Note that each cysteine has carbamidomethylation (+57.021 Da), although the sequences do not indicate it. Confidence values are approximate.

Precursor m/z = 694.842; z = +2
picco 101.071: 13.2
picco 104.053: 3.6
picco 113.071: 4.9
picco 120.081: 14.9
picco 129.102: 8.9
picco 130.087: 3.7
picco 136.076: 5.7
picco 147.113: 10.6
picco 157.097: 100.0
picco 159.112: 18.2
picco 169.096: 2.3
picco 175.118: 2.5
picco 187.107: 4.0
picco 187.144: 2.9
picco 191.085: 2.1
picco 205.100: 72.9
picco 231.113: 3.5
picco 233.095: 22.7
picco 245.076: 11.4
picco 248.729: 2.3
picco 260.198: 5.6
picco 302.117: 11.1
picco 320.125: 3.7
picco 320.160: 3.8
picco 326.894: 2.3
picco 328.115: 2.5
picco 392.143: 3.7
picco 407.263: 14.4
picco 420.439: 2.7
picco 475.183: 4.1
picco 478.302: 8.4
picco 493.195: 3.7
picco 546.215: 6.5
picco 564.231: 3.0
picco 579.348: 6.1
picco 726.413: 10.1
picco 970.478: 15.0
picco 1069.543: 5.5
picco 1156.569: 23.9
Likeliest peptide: TMSVDEFTAFLK (secure)
PTMs: none
Theoretical neutral mass: 1387.6694 Da
Matched intensity: 64%
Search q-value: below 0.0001
Protein: Threonine--tRNA ligase (thrS, A0AA87NLQ4)
Protein positions: 563-574
Measured neutral mass: 1387.669 Da
Order taken from the database: T1-M2, D5-E6
Fragment assignments: 104.05 -> imm(M); 120.08 -> imm(F); 129.10 -> y1-H2O+; 130.09 -> y1-NH3+; 147.11 -> y1+; 159.11 -> internal-SV-CO; 169.10 -> internal-SV-H2O; 187.11 -> internal-SV; 205.10 -> a2+; 233.10 -> b2+; 245.08 -> internal-DE; 260.20 -> y2+; 302.12 -> b3-H2O+; 320.13 -> b3+; 320.16 -> internal-FTA; 392.14 -> internal-DEF; 407.26 -> y3+; 478.30 -> y4+; 579.35 -> y5+; 726.41 -> y6+; 970.48 -> y8+; 1069.54 -> y9+; 1156.57 -> y10+

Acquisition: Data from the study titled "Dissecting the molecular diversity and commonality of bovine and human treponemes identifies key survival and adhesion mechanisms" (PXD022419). Sample details: material: cell pellet. Protease for the digest: trypsin. Run on Q Exactive.